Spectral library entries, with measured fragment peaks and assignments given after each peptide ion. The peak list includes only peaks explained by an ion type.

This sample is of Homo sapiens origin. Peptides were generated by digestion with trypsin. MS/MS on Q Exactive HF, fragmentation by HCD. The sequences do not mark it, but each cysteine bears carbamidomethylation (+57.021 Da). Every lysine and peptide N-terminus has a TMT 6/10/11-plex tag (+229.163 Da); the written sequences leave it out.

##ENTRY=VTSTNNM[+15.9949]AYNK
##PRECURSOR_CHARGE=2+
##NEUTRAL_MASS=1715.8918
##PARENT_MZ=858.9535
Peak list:
    136.08 -> I=4 "imm(Y)"
    230.17 -> I=100 "tag ion"
    301.24 -> I=24 "a(1)"
    329.24 -> I=22 "b(1)"
    376.28 -> I=19 "y(1)"
    430.29 -> I=17 "b(2)"
    473.29 -> I=4 "y(2)-NH3"
    489.32 -> I=4 "a(3)"
    490.32 -> I=15 "y(2)"
    517.32 -> I=6 "b(3)"
    618.37 -> I=6 "b(4)"
    653.38 -> I=14 "y(3)"
    724.42 -> I=9 "y(4)"
    732.41 -> I=9 "b(5)"
    807.46 -> I=7 "y(5)-CH4SO"
    818.46 -> I=9 "a(6)"
    826.95 -> I=18 "precursor-CH4SO²⁺"
    846.45 -> I=12 "b(6)"
    921.50 -> I=5 "y(6)-CH4SO"
    929.49 -> I=8 "b(7)-CH4SO"
    1000.53 -> I=6 "b(8)-CH4SO"
    1163.59 -> I=4 "b(9)-CH4SO"
    1324.67 -> I=5 "y(10)-CH4SO"
//
ID confidence: 0.99